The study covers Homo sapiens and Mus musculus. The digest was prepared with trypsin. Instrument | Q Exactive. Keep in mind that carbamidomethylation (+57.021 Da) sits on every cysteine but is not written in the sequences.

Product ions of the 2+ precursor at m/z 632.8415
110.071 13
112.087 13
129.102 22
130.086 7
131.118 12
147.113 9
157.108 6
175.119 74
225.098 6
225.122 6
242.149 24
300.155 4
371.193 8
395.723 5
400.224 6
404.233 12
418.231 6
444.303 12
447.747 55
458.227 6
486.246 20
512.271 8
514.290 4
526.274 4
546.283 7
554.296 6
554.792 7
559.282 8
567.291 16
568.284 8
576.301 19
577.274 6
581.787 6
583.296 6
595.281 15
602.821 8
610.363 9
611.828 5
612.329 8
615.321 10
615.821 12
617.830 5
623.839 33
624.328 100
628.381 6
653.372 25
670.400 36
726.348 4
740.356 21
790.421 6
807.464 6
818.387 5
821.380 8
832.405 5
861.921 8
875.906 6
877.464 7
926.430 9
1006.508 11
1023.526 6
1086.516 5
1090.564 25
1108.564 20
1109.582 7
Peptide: IQESHPELRR
Reliability: 0.99
Modifications: none | Mass error: +0.1 ppm | Bonds covered: 7 of 9 | Protein: Sideroflexin-1 (SFXN1, Q9H9B4) | Position in protein: 306-315 | Species: Homo sapiens | Neutral mass: 1263.668 Da | Order taken from the database: P6-E7, L8-R9
Peak annotations:
m/z 624.328: p-NH3++
m/z 175.119: y1+
m/z 447.747: y7++
m/z 670.400: y5+
m/z 623.839: p-H2O++
m/z 1090.564: b9+
m/z 653.372: y5-NH3+
m/z 242.149: b2+
m/z 576.301: y9++
m/z 567.291: y9-H2O++
m/z 595.281: b5+
m/z 110.071: H immonium
m/z 112.087: R-NH3 immonium
m/z 444.303: y3+
m/z 404.233: y6++
m/z 1006.508: y8-NH3+
m/z 821.380: b7+
m/z 371.193: b3+
m/z 512.271: y8++
m/z 877.464: y7-NH3+
m/z 1023.526: y8+
m/z 577.274: b5-H2O+
m/z 225.122: b2-NH3+
m/z 790.421: y6-NH3+
m/z 157.108: y1-H2O+
m/z 807.464: y6+
m/z 458.227: b4+
m/z 225.098: int(SH)
m/z 395.723: y6-NH3++